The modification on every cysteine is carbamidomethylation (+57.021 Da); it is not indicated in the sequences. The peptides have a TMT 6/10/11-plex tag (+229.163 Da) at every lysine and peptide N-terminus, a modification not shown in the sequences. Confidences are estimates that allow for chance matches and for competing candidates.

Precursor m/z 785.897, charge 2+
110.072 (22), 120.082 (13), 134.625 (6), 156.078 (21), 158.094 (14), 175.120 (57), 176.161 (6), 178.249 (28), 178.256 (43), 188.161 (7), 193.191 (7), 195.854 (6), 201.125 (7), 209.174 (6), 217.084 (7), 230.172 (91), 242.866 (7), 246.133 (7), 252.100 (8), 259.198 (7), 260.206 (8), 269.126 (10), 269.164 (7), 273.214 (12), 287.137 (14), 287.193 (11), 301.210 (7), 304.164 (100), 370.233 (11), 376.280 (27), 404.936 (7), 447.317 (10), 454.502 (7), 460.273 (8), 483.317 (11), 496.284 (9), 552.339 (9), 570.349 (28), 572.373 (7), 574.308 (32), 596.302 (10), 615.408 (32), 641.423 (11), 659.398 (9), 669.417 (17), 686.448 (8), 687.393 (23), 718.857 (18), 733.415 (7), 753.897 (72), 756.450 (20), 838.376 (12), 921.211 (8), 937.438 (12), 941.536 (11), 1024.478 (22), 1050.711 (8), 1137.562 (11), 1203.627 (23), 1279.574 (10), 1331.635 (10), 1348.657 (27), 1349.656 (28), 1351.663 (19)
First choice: GM[+15.9949]LSVSANFDER (secure)
Molecular formula: C63[13C]4H108N17[15N]O23S | Monoisotopic mass: 1569.7660 Da | Backbone bonds with an ion: 7 of 11 | Protein match: Transcriptional regulator, AraC family (Dhaf_2210, B8FSN2) | Stretches of unproven order: S6-D10
Fragment matches:
110.072 22 ?
120.082 13 imm(F)
134.625 6 ?
156.078 21 ?
158.094 14 y1-NH3+
175.120 57 y1+
176.161 6 ?
178.249 28 ?
178.256 43 ?
188.161 7 ?
193.191 7 ?
195.854 6 ?
201.125 7 ?
209.174 6 ?
217.084 7 ?
230.172 91 cleaved tag
242.866 7 ?
246.133 7 ?
252.100 8 ?
259.198 7 a1+
260.206 8 ?
269.126 10 ?
269.164 7 ?
273.214 12 ?
287.137 14 y2-NH3+
287.193 11 b1+
301.210 7 ?
304.164 100 y2+
370.233 11 b2-CH4SO+
376.280 27 ?
404.936 7 ?
447.317 10 ?
454.502 7 ?
460.273 8 ?
483.317 11 b3-CH4SO+
496.284 9 ?
552.339 9 ?
570.349 28 b4-CH4SO+
572.373 7 ?
574.308 32 ?
596.302 10 ?
615.408 32 ?
641.423 11 ?
659.398 9 ?
669.417 17 b5-CH4SO+
686.448 8 ?
687.393 23 ?
718.857 18 ?
733.415 7 b5+
753.897 72 precursor-CH4SO++
756.450 20 b6-CH4SO+
838.376 12 y7+
921.211 8 ?
937.438 12 y8+
941.536 11 b8-CH4SO+
1024.478 22 y9+
1050.711 8 ?
1137.562 11 y10+
1203.627 23 b10-CH4SO+
1279.574 10 ?
1331.635 10 ?
1348.657 27 ?
1349.656 28 ?
1351.663 19 ?

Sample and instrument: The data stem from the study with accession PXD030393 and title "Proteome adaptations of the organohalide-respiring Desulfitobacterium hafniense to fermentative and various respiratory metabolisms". This one is from Desulfitobacterium hafniense DCB-2. Sample details: strain: DCB-2; material: cells; extract: OFF-Gel peptide fraction; fraction: 02. The protease used was trypsin. Note that the data were acquired on Orbitrap Fusion Lumos with HCD fragmentation.